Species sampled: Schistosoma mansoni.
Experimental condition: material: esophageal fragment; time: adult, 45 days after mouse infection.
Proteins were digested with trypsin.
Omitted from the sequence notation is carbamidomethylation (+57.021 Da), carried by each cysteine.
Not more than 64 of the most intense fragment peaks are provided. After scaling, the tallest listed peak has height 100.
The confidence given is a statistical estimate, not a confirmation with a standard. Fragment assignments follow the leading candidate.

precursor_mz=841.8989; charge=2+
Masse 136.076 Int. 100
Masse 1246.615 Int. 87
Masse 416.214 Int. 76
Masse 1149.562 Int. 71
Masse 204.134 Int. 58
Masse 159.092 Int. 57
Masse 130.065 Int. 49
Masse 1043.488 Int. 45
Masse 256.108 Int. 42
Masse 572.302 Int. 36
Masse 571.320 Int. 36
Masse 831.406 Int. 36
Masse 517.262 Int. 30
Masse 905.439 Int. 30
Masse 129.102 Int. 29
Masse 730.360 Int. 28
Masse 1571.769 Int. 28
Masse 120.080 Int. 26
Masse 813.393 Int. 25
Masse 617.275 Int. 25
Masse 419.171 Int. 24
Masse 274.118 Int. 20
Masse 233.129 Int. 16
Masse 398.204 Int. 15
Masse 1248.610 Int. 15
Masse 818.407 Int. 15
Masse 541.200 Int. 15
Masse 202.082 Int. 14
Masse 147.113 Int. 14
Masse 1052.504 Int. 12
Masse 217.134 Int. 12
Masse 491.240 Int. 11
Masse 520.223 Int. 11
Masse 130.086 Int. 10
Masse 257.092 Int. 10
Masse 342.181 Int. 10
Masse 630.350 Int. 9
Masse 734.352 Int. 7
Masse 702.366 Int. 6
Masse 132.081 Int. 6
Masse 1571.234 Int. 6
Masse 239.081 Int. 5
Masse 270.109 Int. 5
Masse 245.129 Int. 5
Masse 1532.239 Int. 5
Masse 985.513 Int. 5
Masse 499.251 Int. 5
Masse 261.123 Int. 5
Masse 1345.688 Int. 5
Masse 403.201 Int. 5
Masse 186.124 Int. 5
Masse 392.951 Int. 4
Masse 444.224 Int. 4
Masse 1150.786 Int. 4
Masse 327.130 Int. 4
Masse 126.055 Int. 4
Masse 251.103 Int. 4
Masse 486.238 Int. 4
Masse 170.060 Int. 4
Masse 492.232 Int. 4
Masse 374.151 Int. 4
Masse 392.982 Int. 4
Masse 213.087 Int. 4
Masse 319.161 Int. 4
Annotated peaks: 147.113 [y1], 204.134 [y2], 319.161 [y3], 416.214 [y4], 517.262 [y5], 630.350 [y6], 818.407 [y8], 905.439 [y9], 1052.504 [y10], 1149.562 [y11], 1246.615 [y12], 274.118 [b2], 129.102 [y1-H2O], 130.086 [y1-NH3], 186.124 [y2-H2O], 398.204 [y4-H2O], 499.251 [y5-H2O], 256.108 [b2-H2O], 419.171 [b3-H2O], 213.087 [internal PD], 217.134 [internal PF-CO], 233.129 [internal YP-CO], 245.129 [internal PF], 251.103 [internal SY], 261.123 [internal YP], 270.109 [internal PDG], 342.181 [internal PPF], 403.201 [internal GMIT], 520.223 [internal PFSGM], 617.275 [internal PPFSGM], 120.080 [Imm-F], 136.076 [Imm-Y], 159.092 [Imm-W]
Peptide call: WSYPPFSGMITPDGK
Confidence: 99%
Explained intensity: 66%